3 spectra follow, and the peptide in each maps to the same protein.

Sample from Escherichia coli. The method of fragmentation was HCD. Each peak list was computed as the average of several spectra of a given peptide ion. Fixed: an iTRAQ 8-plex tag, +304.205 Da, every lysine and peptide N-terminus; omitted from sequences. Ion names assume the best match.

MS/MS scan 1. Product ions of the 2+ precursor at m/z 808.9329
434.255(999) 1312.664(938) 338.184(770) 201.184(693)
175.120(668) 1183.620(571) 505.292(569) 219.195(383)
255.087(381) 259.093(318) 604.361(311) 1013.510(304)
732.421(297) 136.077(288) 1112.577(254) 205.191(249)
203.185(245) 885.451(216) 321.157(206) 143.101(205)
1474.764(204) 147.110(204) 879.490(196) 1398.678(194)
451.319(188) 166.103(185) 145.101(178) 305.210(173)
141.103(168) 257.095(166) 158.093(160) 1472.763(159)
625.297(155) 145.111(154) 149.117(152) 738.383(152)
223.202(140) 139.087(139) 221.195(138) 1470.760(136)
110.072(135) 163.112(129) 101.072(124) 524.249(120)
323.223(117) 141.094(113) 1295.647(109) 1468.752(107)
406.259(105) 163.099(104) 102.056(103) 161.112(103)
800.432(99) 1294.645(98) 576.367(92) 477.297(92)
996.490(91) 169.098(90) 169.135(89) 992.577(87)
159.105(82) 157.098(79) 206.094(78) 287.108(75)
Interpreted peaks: 101.072 (Q immonium), 102.056 (E immonium), 136.077 (Y immonium), 158.093 (y1-NH3), 175.120 (y1), 305.210 (cleaved tag), 321.157 (y2-NH3), 338.184 (y2), 406.259 (a1), 434.255 (b1), 477.297 (a2), 505.292 (b2), 524.249 (y4), 576.367 (a3), 604.361 (b3), 625.297 (y5), 732.421 (b4), 738.383 (y6), 800.432 (precursor-NH3++), 879.490 (b5), 885.451 (y7), 992.577 (b6), 996.490 (y8-NH3), 1013.510 (y8), 1112.577 (y9), 1183.620 (y10)
Suggested sequence: EAVQFLTGEYR
ID confidence: confident, 99%

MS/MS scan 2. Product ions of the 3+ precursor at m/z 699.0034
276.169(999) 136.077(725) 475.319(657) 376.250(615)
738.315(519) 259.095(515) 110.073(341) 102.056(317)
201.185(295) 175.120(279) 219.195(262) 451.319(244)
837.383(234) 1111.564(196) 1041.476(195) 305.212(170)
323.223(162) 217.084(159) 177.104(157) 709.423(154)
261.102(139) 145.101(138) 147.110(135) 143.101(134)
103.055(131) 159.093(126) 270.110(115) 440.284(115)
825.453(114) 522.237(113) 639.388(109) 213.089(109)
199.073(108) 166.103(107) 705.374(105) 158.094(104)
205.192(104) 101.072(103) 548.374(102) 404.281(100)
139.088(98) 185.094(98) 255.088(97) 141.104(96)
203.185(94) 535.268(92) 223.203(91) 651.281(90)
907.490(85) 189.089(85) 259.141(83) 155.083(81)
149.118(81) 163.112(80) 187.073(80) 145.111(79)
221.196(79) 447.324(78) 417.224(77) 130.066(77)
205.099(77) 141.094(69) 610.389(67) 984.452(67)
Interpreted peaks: 102.056 (E immonium), 136.077 (Y immonium), 158.094 (y1-NH3), 175.120 (y1), 177.104 (int. GF-CO), 187.073 (int. AD), 189.089 (int. DT-CO), 199.073 (int. DT-H2O), 205.099 (int. GF), 217.084 (int. DT), 259.141 (y2-NH3), 276.169 (y2), 305.212 (cleaved tag), 376.250 (b1), 447.324 (a2), 475.319 (b2), 522.237 (y4), 610.389 (a3), 651.281 (y5), 709.423 (b4), 738.315 (y6), 837.383 (y7), 907.490 (b6-H2O), 984.452 (y8), 1041.476 (y9), 1111.564 (b8)
Suggested sequence: AVYADTEGFVSEMDTR
ID confidence: confident, 99%

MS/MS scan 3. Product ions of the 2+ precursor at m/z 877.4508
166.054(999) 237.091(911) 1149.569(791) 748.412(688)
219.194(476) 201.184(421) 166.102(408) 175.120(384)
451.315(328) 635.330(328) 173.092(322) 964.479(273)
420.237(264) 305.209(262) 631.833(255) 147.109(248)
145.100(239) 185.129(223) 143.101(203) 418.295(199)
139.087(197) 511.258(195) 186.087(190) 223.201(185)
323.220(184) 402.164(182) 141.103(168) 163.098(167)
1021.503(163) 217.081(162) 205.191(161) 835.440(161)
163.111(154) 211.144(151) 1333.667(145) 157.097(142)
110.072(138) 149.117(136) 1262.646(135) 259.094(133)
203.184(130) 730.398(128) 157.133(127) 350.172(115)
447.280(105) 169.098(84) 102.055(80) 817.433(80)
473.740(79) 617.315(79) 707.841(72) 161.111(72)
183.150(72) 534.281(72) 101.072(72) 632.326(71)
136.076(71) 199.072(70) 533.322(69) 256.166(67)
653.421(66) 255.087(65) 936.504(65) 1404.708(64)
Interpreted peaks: 101.072 (Q immonium), 102.055 (E immonium), 157.133 (int. IA-CO), 166.054 (y1), 173.092 (y2-CH4SO), 185.129 (int. IA), 186.087 (int. GQ), 199.072 (int. SE-H2O), 217.081 (int. SE), 237.091 (y2), 256.166 (int. IAA), 305.209 (cleaved tag), 350.172 (y3), 402.164 (int. SEGQ), 420.237 (b1), 534.281 (b2), 617.315 (b3-H2O), 635.330 (b3), 730.398 (b4-H2O), 748.412 (b4), 817.433 (b5-H2O), 835.440 (b5), 964.479 (b6), 1021.503 (b7), 1149.569 (b8), 1262.646 (b9), 1333.667 (b10), 1404.708 (b11)
Suggested sequence: DNTISEGQIAALAM[Oxidation]
ID confidence: confident, 99%

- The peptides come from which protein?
  Thymidine phosphorylase (deoA, P07650).

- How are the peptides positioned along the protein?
  DNTISEGQIAALAM (31-44), EAVQFLTGEYR (258-268), AVYADTEGFVSEMDTR (342-357).

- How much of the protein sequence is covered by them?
  Together they cover 41 out of 440 residues (9%).